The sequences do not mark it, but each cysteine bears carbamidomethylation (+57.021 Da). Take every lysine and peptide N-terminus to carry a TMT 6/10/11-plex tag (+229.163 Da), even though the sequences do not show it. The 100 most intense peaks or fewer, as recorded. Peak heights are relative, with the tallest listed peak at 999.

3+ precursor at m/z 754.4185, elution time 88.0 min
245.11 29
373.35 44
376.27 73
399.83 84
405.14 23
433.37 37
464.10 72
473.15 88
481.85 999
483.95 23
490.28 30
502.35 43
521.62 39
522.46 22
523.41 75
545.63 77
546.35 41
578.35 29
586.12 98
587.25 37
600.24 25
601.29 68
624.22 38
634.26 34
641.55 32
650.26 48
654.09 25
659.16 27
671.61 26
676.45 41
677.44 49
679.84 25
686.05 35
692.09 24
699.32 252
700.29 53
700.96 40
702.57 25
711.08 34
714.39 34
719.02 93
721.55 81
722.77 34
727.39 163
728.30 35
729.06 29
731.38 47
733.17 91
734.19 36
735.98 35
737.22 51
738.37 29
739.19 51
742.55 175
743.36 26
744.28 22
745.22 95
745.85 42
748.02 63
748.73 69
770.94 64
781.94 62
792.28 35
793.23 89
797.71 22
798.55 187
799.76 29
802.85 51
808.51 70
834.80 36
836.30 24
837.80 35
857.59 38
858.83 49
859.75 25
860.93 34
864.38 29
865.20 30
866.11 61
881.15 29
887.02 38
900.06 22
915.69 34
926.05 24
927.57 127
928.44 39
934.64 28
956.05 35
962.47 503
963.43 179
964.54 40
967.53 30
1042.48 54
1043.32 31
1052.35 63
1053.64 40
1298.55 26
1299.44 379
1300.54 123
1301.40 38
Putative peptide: ATVVVVEDEQPGPSTFK (0.99)
Modifications: only the fixed ones; Calculated monoisotopic mass: 2260.2357 Da; Explained intensity: 49%; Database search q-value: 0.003; Protein: SWI/SNF-related matrix-associated actin-dependent regulator of chromatin subfamily A member 1 (Smarca1, Q6PGB8)
Labelled peaks:
| m/z | ion |
|---|---|
| 376.27 | y1 +K |
| 523.41 | y2 +F |
| 808.51 | y5 +PST |
| 962.47 | y7 +PG |
| 481.85 | y7(2+) |
| 798.55 | b6 |
| 399.83 | b6(2+) |
| 927.57 | b7 +E |
| 1042.48 | b8 +D |
| 586.12 | b9(2+) +E |
| 1299.44 | b10 +Q |
| 727.39 | b12(2+) +PG |
| 699.32 | b5 or b11(2+) |
| 928.44 | b7+i |
| 963.43 | y7+i |
| 1043.32 | b8+i |
| 1300.54 | b10+i |

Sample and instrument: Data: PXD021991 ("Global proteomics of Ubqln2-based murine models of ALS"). Species in the dataset: Homo sapiens and Mus musculus. Sample conditions: material: hippocampus; tmt channels: Ubqln2 knockout and wild type littermates mixed; method: TMT10-plex SPS-MS3, Orbitrap Fusion; fraction: 2. Digestion enzyme: trypsin. Fragmentation method: CID. Fragment m/z values are accurate only to about 0.5.